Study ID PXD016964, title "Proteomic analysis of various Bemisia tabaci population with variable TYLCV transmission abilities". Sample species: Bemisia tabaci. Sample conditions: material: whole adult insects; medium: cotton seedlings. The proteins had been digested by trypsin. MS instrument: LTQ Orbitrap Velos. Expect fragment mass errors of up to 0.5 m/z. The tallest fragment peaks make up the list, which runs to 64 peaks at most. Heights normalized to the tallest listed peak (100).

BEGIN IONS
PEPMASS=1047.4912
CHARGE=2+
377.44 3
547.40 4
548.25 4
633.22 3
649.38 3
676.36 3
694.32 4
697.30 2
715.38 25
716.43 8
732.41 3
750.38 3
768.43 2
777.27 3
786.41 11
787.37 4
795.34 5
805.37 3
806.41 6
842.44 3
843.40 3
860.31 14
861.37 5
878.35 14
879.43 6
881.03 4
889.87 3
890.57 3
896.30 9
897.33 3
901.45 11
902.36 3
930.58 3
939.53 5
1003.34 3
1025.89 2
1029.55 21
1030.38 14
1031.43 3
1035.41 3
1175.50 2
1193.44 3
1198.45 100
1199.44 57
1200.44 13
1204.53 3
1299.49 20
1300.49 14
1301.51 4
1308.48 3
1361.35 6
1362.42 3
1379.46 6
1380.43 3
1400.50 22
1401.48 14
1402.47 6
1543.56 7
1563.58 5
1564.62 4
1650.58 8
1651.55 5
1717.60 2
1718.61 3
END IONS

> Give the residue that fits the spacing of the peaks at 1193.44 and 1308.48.
With a residue mass of 115.03, aspartate (D) matches the gap of 115.04.

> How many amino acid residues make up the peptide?
Residues: 20.

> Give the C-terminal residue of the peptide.
R, arginine.

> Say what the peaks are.
1198.45 y12 | 1199.44 y12 iso1 | 715.38 y7 | 1400.50 y14 | 1299.49 y13 | 1300.49 y13 iso1 | 878.35 b8-H2O | 1401.48 y14 iso1 | 1030.38 y10 | 901.45 y9 | 786.41 y8 | 896.30 b8 | 716.43 y7 iso1 | 1650.58 y16 | 1379.46 b13 | 879.43 b8-H2O iso1 | 1651.55 y16 iso1 | 1563.58 y15 | 795.34 b7 | 694.32 b6 | 787.37 y8 iso1 | 1564.62 y15 iso1 | 902.36 y9 iso1 | 1380.43 b13 iso1 | 1031.43 y10 iso1 | 777.27 b7-H2O | 1308.48 b12 | 897.33 b8 iso1 | 1193.44 b11 | 1718.61 b17 iso1 | 889.87 y17++ | 697.30 y7-H2O | 1717.60 b17 | 1175.50 b11-H2O

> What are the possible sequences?
SEVQSYTTPAEDAPAGLMAR (99%)

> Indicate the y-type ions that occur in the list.
y7, y8, y9, y10, y12, y13, y14, y15, y16 and y17.

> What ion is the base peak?
The ion y12 accounts for m/z 1198.45: the last 12 residues (PAEDAPAGLMAR), charge 1+.